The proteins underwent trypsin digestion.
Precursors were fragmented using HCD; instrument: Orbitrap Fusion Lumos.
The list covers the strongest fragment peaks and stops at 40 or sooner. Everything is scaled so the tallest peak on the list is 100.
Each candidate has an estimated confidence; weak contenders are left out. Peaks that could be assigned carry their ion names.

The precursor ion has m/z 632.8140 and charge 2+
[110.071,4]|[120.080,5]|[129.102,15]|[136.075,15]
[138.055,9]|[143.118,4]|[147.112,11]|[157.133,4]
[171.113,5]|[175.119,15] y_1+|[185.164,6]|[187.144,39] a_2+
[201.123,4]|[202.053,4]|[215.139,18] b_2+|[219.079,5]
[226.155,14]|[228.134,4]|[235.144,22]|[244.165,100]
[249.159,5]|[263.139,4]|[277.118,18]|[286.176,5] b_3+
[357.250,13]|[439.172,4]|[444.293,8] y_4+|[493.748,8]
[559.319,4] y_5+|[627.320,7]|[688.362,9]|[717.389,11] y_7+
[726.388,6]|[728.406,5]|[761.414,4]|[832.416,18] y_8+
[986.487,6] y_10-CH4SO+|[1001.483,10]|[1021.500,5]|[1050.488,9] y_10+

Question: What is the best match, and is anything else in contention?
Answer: TIAM(ox)DGTDGLVR (confidence 99%)